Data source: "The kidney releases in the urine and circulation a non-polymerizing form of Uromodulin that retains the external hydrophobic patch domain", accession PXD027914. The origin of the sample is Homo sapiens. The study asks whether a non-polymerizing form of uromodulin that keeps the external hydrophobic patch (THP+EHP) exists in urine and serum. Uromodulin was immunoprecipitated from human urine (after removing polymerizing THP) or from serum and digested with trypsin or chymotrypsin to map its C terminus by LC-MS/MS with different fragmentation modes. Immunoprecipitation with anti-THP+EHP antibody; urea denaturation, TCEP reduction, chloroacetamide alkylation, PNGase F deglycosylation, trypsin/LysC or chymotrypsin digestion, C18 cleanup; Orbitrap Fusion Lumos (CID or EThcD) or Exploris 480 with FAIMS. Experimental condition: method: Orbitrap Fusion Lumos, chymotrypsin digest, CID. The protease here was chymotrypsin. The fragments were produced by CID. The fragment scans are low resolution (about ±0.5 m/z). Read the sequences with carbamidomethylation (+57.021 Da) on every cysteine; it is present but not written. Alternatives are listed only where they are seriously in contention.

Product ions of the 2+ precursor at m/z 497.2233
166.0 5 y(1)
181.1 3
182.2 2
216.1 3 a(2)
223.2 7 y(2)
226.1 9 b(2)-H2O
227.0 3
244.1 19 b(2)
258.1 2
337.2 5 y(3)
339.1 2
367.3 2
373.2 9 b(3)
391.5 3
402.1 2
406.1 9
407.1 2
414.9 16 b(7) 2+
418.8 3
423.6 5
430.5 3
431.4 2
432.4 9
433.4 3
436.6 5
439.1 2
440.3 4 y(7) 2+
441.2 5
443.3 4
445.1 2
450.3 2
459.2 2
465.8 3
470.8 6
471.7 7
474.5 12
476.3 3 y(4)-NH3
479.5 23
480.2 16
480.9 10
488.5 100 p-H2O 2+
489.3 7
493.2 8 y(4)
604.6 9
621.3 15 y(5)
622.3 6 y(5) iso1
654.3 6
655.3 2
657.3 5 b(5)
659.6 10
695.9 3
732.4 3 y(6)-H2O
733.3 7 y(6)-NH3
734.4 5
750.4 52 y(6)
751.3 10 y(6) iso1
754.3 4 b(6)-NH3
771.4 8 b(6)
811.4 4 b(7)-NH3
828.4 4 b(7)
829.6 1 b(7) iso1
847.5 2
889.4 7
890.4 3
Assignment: NEEQRNGF [confident, 99%]
Modified residues: none | Calculated mass: 992.4312 Da | Matched intensity: 60% | Bond coverage: 7 of 7 | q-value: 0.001 | Species: Staphylococcus aureus | Residues the ladder does not order: none